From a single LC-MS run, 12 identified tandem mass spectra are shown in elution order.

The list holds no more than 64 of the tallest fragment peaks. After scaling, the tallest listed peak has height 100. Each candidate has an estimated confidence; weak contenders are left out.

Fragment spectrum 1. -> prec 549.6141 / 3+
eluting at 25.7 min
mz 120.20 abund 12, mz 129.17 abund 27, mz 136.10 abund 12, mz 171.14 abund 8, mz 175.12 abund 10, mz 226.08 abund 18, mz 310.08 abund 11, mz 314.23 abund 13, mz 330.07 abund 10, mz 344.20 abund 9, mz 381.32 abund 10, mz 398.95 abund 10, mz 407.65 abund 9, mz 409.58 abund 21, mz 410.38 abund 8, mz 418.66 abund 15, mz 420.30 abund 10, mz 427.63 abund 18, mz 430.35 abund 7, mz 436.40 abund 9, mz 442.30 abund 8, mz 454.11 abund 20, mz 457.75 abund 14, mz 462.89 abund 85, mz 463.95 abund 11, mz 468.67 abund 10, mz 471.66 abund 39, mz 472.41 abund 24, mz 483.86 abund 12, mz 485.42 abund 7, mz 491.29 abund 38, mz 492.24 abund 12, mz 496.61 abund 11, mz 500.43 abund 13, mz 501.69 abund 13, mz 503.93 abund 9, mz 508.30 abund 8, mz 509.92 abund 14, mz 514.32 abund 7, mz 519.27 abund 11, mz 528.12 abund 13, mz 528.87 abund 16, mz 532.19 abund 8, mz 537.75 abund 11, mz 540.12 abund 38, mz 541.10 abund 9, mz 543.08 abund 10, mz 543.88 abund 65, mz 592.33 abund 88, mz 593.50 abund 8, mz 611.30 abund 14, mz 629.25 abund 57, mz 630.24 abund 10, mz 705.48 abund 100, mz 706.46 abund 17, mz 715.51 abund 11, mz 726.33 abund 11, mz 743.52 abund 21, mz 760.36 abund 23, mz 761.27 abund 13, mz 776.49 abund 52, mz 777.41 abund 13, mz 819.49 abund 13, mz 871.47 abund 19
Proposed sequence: ELRDDNKALTANMR 99%
Peak identities: 175.12 [y1], 420.30 [y3], 436.40 [b7++], 462.89 [b8-H2O++], 471.66 [b8++], 491.29 [y4], 492.24 [y4 iso1], 509.92 [y9++], 514.32 [b4], 543.88 [parent-H2O+++], 592.33 [y5], 593.50 [y5 iso1], 611.30 [b5-H2O], 629.25 [b5], 630.24 [b5 iso1], 705.48 [y6], 706.46 [y6 iso1], 726.33 [b6-NH3], 776.49 [y7], 777.41 [y7 iso1], 871.47 [b7]

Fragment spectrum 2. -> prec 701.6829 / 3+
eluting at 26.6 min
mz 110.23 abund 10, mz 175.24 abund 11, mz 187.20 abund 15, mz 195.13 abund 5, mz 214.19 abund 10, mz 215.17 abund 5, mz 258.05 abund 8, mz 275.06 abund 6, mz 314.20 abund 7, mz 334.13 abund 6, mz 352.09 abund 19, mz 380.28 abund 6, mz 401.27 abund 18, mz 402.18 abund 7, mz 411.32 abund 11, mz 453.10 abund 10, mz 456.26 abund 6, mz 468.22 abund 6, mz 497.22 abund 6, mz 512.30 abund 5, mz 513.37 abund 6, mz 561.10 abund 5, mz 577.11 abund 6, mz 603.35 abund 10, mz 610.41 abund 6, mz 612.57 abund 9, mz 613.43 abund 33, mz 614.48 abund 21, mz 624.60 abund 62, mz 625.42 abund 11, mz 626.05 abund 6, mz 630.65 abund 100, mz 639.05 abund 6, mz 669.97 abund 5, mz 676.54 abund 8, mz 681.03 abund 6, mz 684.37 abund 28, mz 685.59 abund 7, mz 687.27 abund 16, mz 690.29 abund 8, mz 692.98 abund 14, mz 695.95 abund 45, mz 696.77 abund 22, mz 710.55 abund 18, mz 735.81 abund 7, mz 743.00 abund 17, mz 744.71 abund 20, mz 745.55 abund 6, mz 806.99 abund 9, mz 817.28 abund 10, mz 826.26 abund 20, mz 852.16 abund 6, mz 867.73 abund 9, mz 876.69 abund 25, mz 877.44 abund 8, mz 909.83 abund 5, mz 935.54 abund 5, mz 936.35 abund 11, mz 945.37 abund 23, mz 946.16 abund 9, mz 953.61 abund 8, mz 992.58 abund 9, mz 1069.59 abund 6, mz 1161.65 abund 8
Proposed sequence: TIHTYHTEGAGGGHAPDIIR 99%
Peak identities: 110.23 [immonium H], 175.24 [y1], 187.20 [a2], 334.13 [b3-H2O], 352.09 [b3], 401.27 [y3], 402.18 [y3 iso1], 411.32 [y7++ or y13-H2O+++], 453.10 [b4], 561.10 [y12++], 613.43 [y5 or b12++], 630.65 [y18+++], 684.37 [y6], 695.95 [parent-H2O+++], 710.55 [b14++], 744.71 [y15++], 826.26 [y16++ or a7], 852.16 [b17++], 876.69 [y17++], 935.54 [y9], 945.37 [y18++], 992.58 [y10]

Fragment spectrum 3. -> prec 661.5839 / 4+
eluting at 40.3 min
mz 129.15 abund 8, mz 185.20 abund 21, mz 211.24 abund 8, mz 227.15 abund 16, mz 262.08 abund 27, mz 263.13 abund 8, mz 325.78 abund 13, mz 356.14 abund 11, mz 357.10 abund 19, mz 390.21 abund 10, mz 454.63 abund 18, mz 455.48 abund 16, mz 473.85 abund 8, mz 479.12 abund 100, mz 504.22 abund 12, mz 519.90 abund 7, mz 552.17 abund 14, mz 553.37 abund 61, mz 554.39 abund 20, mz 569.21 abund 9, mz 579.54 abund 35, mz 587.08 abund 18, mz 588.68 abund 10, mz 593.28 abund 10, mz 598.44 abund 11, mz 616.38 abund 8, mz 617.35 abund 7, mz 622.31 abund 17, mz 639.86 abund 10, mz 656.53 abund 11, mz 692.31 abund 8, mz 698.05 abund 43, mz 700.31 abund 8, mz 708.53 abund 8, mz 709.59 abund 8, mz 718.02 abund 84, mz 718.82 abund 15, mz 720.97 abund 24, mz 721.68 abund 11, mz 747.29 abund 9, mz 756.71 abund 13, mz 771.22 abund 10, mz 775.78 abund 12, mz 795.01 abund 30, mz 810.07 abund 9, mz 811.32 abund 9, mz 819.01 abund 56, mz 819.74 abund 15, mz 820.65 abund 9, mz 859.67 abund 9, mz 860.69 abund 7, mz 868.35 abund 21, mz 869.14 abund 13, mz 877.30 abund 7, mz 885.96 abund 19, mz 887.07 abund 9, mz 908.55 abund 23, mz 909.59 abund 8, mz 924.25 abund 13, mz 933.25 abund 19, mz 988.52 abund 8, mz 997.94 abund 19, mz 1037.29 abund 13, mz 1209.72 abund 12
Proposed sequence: SRIPVPEEVSDPAYETSRRPDSR 99%
Peak identities: 227.15 [b2-NH3], 262.08 [y2], 325.78 [b6++], 357.10 [b3], 390.21 [b7++], 479.12 [y12+++], 504.22 [b9++], 553.37 [b5], 554.39 [b5 iso1], 579.54 [y15+++], 698.05 [y18+++], 718.02 [y12++], 756.71 [b20+++], 771.22 [b14++], 775.78 [y13++], 795.01 [b21+++], 810.07 [y14-H2O++], 819.01 [y14++], 868.35 [y15++], 885.96 [b16++], 908.55 [b8], 909.59 [b8 iso1], 933.25 [y16++], 988.52 [y17-H2O++], 997.94 [y17++], 1209.72 [b11]

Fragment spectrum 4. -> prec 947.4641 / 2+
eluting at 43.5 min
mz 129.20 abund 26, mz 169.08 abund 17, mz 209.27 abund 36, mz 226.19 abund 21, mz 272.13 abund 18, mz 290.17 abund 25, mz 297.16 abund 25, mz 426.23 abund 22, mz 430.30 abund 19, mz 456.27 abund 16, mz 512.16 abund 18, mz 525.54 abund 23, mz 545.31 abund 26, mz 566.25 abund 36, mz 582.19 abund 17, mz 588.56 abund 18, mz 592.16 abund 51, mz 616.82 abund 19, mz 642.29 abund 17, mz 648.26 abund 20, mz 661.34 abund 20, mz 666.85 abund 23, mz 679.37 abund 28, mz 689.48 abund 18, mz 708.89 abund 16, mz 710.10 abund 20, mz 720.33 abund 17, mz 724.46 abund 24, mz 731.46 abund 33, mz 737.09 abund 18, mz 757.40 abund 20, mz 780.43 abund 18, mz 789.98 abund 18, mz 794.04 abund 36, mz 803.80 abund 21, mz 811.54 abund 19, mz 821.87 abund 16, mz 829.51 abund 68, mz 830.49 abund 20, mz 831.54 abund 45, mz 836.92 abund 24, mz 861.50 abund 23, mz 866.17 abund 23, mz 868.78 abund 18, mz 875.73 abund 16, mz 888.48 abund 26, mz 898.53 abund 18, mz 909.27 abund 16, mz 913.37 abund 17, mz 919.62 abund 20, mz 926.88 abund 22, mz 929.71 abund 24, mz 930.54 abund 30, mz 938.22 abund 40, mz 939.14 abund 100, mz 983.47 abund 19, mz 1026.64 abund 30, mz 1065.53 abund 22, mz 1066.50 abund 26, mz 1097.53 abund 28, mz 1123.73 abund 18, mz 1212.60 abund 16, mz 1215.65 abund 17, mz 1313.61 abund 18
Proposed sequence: HAVEELGTLDPQAGEEAK 90%
Peak identities: 129.20 [y1-H2O], 209.27 [b2], 290.17 [b3-H2O], 566.25 [b5], 661.34 [b6-H2O], 679.37 [b6], 794.04 [y15++], 829.51 [y8], 830.49 [y8 iso1], 938.22 [parent-H2O++], 1065.53 [b10], 1215.65 [y12]

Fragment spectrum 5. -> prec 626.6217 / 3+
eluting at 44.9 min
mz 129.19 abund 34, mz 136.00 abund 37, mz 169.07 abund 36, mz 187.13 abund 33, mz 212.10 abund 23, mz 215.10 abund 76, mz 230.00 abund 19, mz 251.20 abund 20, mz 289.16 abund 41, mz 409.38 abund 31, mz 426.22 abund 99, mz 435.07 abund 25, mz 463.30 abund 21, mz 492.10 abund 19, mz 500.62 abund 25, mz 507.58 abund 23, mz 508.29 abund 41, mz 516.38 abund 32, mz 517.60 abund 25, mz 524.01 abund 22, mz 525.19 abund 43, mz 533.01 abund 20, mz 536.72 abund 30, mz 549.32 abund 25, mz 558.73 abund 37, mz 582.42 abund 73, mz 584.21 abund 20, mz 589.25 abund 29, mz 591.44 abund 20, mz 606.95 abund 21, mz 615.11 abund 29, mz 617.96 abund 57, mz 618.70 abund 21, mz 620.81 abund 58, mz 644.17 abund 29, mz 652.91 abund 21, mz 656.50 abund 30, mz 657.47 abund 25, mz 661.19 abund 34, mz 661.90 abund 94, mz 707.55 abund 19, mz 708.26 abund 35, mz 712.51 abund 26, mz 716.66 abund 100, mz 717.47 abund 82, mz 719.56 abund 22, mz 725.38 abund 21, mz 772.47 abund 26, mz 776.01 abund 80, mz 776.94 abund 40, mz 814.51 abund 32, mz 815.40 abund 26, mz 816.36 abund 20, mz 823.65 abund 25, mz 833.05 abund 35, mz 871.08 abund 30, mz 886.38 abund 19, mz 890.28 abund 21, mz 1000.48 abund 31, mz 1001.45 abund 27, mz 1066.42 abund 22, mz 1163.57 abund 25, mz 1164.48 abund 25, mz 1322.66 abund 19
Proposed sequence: VDLTQSAYDNDMVHNR 99%
Peak identities: 136.00 [immonium Y], 187.13 [a2], 215.10 [b2], 289.16 [y2], 426.22 [y3], 500.62 [y8++], 508.29 [y4-NH3], 525.19 [y4], 582.42 [y9++], 617.96 [y10++], 620.81 [parent-H2O+++], 661.19 [y11++], 725.38 [y12++], 776.01 [y13++], 890.28 [y15++], 1000.48 [y8], 1163.57 [y9]

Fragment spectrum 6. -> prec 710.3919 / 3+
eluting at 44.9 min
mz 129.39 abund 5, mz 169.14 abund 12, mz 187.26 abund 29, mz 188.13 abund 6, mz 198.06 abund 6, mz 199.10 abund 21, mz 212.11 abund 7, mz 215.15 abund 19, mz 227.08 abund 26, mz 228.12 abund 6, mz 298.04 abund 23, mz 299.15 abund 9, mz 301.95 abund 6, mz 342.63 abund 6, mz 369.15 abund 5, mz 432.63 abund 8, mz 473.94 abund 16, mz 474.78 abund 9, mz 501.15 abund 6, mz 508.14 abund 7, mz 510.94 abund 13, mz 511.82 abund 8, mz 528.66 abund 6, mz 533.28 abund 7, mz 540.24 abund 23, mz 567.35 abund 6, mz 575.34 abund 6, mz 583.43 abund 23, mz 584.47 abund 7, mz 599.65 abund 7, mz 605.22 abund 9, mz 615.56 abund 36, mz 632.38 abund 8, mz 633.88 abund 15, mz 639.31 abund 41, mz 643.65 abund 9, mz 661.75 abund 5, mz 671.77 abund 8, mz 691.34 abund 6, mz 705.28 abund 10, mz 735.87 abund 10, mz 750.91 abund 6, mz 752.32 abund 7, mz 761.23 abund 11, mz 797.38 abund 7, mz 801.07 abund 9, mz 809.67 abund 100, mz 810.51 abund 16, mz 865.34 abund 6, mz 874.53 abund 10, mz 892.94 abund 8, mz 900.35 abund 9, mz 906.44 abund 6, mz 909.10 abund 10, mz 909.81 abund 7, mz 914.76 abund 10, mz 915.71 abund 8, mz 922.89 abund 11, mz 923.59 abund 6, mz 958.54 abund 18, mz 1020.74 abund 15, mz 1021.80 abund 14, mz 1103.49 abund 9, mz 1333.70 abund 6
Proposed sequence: TIAPEPTPNSTPVIKPPGNAK 90%
Peak identities: 187.26 [a2], 215.15 [b2], 510.94 [y10++], 540.24 [y16+++], 583.43 [y6], 584.47 [y6 iso1], 605.22 [y12++], 615.56 [y18+++], 639.31 [y19+++], 761.23 [y15++], 809.67 [y16++], 922.89 [y18++], 923.59 [y9], 1020.74 [y10]

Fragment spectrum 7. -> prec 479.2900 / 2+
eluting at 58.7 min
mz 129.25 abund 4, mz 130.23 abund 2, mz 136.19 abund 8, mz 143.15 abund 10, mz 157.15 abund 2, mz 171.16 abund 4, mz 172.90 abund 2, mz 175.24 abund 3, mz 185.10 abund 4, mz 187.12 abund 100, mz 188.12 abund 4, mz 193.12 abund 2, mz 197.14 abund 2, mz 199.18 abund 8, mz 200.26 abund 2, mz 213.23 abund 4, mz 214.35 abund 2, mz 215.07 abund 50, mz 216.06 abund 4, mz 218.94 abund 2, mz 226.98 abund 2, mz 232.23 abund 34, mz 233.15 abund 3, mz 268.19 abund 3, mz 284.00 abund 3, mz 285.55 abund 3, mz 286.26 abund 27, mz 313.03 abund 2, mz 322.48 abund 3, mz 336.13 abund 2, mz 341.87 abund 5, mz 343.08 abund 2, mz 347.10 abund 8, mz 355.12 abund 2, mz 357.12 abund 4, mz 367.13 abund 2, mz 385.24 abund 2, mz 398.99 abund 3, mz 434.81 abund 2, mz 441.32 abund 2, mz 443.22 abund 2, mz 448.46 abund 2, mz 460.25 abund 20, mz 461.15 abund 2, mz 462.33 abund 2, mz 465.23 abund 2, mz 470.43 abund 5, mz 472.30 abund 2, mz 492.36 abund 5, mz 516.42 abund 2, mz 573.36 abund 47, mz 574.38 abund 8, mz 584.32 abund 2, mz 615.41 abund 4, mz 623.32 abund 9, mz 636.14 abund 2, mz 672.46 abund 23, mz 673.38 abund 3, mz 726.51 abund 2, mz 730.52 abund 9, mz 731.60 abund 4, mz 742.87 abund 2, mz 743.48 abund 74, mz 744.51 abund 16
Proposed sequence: TLAVLLDGR 99%
Peak identities: 175.24 [y1], 187.12 [a2], 197.14 [b2-H2O], 215.07 [b2], 232.23 [y2], 268.19 [b3-H2O], 286.26 [b3], 347.10 [y3], 385.24 [b4], 460.25 [y4], 461.15 [y4 iso1], 573.36 [y5], 574.38 [y5 iso1], 672.46 [y6], 673.38 [y6 iso1], 726.51 [b7], 743.48 [y7], 744.51 [y7 iso1]

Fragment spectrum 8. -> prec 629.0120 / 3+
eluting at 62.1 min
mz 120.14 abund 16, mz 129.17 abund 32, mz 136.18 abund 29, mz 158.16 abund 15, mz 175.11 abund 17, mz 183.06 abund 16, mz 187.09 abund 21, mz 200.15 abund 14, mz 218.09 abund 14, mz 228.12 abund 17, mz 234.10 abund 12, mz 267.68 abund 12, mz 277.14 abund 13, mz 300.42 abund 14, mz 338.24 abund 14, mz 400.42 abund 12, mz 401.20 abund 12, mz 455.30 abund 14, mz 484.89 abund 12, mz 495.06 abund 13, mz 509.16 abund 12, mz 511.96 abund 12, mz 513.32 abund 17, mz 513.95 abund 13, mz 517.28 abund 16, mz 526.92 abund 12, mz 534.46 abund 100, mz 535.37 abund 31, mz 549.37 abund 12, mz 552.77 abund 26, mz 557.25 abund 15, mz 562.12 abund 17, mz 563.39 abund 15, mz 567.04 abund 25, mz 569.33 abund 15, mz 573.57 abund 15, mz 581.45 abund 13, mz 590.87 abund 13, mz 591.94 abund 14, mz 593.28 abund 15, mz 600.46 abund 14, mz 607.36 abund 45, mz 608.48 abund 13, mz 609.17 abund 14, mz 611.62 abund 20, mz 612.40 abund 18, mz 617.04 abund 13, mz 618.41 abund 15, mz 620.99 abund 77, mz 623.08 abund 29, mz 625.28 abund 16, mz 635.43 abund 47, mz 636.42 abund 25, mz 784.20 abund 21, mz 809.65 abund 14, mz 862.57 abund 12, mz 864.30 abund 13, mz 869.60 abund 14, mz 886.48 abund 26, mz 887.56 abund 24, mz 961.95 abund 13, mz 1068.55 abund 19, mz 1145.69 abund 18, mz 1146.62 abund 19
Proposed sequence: LNDGVKLPDANITPVYR 99%
Peak identities: 136.18 [immonium Y], 158.16 [y1-NH3], 175.11 [y1], 200.15 [a2], 228.12 [b2], 338.24 [y2], 400.42 [b4], 534.46 [y4], 535.37 [y4 iso1], 569.33 [b11++], 573.57 [y10++], 617.04 [b12-H2O++], 618.41 [y5-NH3], 620.99 [y11-H2O++], 623.08 [parent-H2O+++], 635.43 [y5], 636.42 [y5 iso1], 862.57 [y7], 886.48 [y16++], 1145.69 [y10]

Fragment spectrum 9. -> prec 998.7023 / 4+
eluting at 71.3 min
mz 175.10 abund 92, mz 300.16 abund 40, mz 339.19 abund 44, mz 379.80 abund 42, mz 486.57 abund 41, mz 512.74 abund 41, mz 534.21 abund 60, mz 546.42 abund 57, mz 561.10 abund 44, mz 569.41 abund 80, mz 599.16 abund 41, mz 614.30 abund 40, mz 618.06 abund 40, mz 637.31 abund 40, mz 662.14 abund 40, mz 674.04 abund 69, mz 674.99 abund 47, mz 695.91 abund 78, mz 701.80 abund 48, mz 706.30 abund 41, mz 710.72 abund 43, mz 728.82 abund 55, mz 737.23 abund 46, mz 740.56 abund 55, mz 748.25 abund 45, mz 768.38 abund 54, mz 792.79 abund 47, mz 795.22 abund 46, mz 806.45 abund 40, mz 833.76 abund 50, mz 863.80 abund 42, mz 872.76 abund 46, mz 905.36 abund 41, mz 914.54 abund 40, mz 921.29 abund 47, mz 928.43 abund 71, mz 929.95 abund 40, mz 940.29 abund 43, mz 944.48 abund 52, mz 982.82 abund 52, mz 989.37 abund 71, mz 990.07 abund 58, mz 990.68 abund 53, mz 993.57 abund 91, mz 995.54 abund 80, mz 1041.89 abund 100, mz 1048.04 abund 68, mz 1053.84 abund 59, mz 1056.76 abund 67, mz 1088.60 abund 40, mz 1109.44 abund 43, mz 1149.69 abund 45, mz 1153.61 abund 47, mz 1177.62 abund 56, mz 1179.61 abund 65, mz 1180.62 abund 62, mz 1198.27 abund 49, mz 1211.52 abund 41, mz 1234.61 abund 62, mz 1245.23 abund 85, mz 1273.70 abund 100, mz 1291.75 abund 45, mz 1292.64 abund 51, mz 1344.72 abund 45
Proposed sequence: AVEVKEGATDPDSGSNPTDDGSIDMLVGGTDDATEQEIR 90%
Peak identities: 175.10 [y1], 300.16 [b3], 993.57 [b20++], 1177.62 [y10], 1179.61 [b24++], 1234.61 [y11], 1245.23 [b25++], 1291.75 [y12]

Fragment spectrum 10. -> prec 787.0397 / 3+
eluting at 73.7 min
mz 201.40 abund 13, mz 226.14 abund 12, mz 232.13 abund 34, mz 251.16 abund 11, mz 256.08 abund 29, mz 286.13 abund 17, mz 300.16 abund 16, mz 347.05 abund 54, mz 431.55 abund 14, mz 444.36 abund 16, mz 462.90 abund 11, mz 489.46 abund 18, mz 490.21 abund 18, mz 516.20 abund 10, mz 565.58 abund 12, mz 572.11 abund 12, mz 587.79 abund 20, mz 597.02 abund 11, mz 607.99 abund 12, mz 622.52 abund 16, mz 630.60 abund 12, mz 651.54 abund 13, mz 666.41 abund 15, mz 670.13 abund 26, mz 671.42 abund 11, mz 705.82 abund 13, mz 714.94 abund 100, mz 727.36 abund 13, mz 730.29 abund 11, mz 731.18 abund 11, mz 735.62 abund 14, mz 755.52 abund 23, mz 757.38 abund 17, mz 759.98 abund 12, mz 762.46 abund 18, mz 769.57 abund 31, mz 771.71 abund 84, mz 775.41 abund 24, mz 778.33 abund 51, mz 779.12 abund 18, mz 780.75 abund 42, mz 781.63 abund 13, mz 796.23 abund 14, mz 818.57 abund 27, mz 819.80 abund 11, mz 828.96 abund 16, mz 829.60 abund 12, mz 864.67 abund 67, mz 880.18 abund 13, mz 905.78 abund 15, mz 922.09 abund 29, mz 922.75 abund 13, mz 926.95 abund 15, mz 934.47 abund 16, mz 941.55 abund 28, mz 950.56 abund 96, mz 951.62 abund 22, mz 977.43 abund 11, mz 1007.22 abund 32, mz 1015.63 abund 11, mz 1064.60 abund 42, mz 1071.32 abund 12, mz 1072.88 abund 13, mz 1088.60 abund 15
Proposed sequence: AC(cam)DLGDADIPAAPFADLGERER 90%
Peak identities: 232.13 [b2], 347.05 [b3], 666.41 [y12++], 714.94 [y13++], 771.71 [y14++], 828.96 [y15++], 864.67 [y16++], 922.09 [y17++], 941.55 [b19-H2O++ or y18-H2O++], 950.56 [y18++ or b19++], 1007.22 [y19++], 1064.60 [y20++]

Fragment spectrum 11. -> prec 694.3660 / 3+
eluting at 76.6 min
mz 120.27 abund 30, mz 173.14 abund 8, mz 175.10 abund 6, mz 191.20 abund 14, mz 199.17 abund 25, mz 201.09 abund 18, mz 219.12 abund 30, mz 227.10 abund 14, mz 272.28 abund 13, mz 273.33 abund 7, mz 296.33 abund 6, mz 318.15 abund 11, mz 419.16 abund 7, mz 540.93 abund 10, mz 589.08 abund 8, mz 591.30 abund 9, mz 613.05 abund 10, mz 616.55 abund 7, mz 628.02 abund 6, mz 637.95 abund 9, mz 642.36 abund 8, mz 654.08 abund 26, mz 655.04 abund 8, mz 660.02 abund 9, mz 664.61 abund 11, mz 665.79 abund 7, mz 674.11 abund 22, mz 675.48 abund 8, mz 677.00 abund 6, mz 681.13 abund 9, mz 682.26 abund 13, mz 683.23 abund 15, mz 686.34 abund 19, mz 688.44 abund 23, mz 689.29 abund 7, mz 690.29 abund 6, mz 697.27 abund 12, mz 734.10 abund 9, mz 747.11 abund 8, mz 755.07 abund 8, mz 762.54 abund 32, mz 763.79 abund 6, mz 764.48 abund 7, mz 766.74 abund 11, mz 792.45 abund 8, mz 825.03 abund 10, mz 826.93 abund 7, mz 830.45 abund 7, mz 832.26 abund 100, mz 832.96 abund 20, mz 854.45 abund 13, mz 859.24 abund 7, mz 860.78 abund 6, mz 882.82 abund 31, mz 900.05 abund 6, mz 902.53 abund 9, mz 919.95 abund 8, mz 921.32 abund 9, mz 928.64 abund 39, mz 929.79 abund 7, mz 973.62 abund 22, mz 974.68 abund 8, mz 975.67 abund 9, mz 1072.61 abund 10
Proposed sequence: FAVTPGDPSHVAVEAALFPR 99%
Peak identities: 120.27 [immonium F], 175.10 [y1], 191.20 [a2], 201.09 [b2-H2O], 219.12 [b2], 272.28 [y2], 318.15 [b3], 697.27 [y13++], 755.07 [y14++], 832.26 [y16++ or b17++], 854.45 [b9-H2O], 882.82 [y17++], 902.53 [y8], 973.62 [y9], 974.68 [y9 iso1], 1072.61 [y10]

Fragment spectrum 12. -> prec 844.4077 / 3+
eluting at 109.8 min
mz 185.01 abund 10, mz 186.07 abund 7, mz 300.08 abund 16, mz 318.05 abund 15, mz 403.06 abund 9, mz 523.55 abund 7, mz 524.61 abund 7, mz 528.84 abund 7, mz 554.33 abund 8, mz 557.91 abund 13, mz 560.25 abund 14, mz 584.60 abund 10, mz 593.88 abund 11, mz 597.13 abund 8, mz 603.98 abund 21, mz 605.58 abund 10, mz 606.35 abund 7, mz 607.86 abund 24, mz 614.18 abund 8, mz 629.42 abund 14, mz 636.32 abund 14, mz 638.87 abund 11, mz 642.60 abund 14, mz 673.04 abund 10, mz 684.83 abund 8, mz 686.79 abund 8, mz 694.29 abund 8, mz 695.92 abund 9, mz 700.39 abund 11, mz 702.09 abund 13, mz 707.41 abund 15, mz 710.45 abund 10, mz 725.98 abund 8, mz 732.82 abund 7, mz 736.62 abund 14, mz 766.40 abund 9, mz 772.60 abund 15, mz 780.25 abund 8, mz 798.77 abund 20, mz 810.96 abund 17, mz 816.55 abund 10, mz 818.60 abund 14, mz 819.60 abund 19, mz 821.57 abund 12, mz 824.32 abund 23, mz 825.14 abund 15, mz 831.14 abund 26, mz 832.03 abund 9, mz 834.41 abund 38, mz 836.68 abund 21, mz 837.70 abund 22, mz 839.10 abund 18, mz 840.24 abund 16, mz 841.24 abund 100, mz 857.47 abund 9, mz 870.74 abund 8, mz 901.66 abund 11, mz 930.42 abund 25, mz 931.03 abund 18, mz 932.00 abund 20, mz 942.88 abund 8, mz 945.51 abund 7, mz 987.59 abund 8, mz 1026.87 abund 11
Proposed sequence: DSDLEIEEEAEDLVLHFESAIK 90%
Peak identities: 318.05 [b3], 636.32 [y11++], 673.04 [b6], 694.29 [y6], 831.14 [y7], 832.03 [y7 iso1], 931.03 [b8]

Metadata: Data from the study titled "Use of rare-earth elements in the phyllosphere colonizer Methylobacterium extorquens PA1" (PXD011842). Species of origin: Methylorubrum extorquens PA1. Cells lysed in 8 M urea by sonication, reduced with TCEP, alkylated with iodoacetamide, trypsin-digested, C18-desalted; nanoLC on a 50 cm EASY-Spray C18 column, Orbitrap Fusion DDA top-speed with HCD and ion-trap MS2. Conditions of this sample: strain: PA1; material: bacterial cells; setting: in planta (Arabidopsis thaliana phyllosphere). Enzyme: trypsin. Note that the data were acquired on Orbitrap Fusion with HCD fragmentation. Fragment m/z values are accurate only to about 0.5.